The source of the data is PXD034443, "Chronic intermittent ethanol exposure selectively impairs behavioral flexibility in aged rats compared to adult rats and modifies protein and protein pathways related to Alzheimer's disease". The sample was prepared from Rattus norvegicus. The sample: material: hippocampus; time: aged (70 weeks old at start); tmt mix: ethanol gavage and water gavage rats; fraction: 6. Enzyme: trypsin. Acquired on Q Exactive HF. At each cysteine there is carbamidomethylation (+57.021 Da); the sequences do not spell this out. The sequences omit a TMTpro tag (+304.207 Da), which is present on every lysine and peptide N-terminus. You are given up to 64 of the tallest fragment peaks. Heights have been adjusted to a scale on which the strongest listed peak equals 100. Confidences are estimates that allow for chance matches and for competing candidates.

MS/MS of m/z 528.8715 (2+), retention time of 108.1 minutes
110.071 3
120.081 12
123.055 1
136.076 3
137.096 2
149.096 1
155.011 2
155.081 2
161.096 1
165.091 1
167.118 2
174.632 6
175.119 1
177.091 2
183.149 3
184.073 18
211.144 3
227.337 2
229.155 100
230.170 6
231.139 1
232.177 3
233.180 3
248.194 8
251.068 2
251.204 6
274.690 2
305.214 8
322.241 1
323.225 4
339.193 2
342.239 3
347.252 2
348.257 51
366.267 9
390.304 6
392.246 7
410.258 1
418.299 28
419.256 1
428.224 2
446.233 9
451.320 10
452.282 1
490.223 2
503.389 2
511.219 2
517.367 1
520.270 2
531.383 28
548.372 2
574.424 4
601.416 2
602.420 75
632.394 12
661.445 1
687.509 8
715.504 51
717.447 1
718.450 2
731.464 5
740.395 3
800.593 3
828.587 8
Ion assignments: y2 229.155 | y3 342.239 | b1 418.299 | b2 531.383 | b3 602.420 | b4 715.504 | b5 828.587 | y2-H2O 211.144 | a1 390.304 | a2 503.389 | a3 574.424 | a4 687.509 | a5 800.593 | intact tag 305.214
Ranked matches:
* LLALLPL	45%
* LLAIIPL	45%
Mass alone cannot separate the I and L versions.
Precursor neutral mass: 1055.728 Da